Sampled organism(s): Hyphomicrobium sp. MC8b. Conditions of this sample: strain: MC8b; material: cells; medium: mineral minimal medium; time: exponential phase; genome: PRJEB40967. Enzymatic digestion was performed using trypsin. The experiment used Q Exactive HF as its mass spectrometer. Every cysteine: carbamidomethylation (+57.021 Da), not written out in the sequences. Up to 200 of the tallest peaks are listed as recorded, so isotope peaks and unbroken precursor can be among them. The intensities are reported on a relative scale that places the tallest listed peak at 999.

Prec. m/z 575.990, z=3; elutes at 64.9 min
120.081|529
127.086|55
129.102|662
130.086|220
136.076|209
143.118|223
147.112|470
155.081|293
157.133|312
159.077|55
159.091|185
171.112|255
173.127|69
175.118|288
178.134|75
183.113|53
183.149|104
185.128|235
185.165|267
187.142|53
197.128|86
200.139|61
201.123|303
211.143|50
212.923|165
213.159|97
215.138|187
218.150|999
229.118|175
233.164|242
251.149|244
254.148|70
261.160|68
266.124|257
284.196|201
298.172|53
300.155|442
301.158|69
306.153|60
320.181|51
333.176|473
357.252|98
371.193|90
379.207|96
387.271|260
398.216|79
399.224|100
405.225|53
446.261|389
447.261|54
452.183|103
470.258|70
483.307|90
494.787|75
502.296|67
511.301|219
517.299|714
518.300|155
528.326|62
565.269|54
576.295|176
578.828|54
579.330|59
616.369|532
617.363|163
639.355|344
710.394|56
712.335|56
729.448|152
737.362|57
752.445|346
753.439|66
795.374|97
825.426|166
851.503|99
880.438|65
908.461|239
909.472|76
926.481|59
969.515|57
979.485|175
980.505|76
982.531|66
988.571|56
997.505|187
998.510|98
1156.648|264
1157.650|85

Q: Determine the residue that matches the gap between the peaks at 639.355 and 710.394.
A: The separation is 71.039, consistent with alanine (A) at residue mass 71.037.

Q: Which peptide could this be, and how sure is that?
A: IFLHQADTALVALDAK (confidence 0.99)

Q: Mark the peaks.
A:
218.15 → y2
517.30 → y5
129.10 → y1-H2O
616.37 → y6
120.08 → Imm-F
333.18 → y3
147.11 → y1
300.16 → int(ALD)
446.26 → y4
639.36 → b5
157.13 → int(AL-CO)
201.12 → y2-NH3
185.17 → int(LV-CO)
266.12 → int(HQ)
171.11 → int(VA)
251.15 → int(LH)
233.16 → a2
908.46 → b8-H2O
185.13 → int(AL)
143.12 → int(VA-CO)
130.09 → y1-NH3
511.30 → b4
284.20 → int(ALV)
997.51 → b9
229.12 → int(LD)
979.49 → b9-H2O
825.43 → b7
518.30 → y5+i
729.45 → y7
399.22 → int(VALD)
998.51 → b9+i
213.16 → int(LV)
379.21 → int(LHQ)
483.31 → a4
371.19 → int(ALDA)
398.22 → int(FLH)
909.47 → b8-H2O+i
301.16 → int(ALD)+i
261.16 → b2
200.14 → y2-H2O
926.48 → b8
969.52 → a9
710.39 → b6
447.26 → y4+i
320.18 → b5^2

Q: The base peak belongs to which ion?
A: The ion y2 accounts for m/z 218.150: the last 2 residues (AK), charge 1+.

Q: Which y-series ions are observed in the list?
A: y1, y2, y3, y4, y5, y6 and y7.

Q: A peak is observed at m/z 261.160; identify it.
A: At m/z 261.160: b2, corresponding to the first 2 residues (IF), charge 1+.

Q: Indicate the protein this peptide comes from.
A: PQQ-dependent dehydrogenase, methanol/ethanol family (SAMN04488557_3747, A0A1I7NV91, Hyphomicrobium facile), residues 140 to 155.